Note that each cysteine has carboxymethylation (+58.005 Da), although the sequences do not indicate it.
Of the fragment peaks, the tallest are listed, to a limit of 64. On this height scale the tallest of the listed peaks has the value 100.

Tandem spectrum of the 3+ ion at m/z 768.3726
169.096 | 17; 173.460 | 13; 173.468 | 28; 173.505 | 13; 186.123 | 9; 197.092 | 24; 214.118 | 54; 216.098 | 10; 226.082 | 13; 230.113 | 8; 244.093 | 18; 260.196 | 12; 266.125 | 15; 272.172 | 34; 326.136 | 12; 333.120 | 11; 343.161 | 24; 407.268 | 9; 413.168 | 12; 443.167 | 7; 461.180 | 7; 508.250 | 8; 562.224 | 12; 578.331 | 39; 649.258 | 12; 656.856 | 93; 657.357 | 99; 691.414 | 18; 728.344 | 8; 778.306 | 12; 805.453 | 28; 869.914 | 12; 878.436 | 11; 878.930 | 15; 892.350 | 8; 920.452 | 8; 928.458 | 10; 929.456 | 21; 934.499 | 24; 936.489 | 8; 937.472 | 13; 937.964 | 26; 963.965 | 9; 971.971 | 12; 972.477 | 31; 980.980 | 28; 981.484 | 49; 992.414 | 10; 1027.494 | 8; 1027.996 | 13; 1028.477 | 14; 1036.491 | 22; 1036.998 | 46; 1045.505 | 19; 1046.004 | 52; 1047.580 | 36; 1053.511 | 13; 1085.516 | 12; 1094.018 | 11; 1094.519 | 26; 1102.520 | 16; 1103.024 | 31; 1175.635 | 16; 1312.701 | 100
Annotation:
260.20,y2 +IK
407.27,y3 +F
578.33,y5 +GN
691.41,y6 +I
805.45,y7 +N
934.50,y8 +E
1047.58,y9 +L
1175.64,y10 +Q
1312.70,y11 +H
656.86,y11++
937.47,y15++
980.98,y16++ +S
1045.51,y17++ +E
1102.52,y18++ +N
214.12,b2 +VN
343.16,b3 +E
878.44,y14-NH3++
928.46,y15-H2O++
971.97,y16-H2O++
972.48,y16-NH3++
1036.49,y17-H2O++
1037.00,y17-NH3++
1094.02,y18-NH3++
197.09,b2-NH3
326.14,b3-NH3
413.17,b4-NH3
186.12,a2
216.10,internal NE-CO
226.08,internal NE-H2O
230.11,internal TQ
244.09,internal NE
266.13,internal HQ
333.12,internal NW[Dioxidation]
461.18,internal QNW[Dioxidation]
508.25,internal HQLE
562.22,internal TQNW[Dioxidation]
657.36,y11++ 13C
878.93,y14-NH3++ 13C
981.48,y16++ 13C
1094.52,y18-NH3++ 13C
1103.02,y18++ 13C
Possible peptides:
- VNESTQNW[Dioxidation]HQLENIGNFIK: 0.85
- anything else: 0.15
Modified residues: dioxidation on W8 | Chemical formula: C100H151N29O34 | Monoisotopic mass: 2302.0978 Da | Mass error: -0.8 ppm | Share of listed intensity explained: 75% | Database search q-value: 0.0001 | Precursor neutral mass: 2302.096 Da | Residues whose order the peaks leave open: T5-W8, G15-N16, I18-K19

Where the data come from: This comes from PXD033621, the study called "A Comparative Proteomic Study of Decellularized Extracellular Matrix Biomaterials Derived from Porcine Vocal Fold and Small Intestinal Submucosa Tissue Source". Species: Sus scrofa. The sample: material: small intestinal submucosa; treatment: decellularized (commercial). Peptides were produced with trypsin as the protease. Instrument of acquisition: Orbitrap Fusion.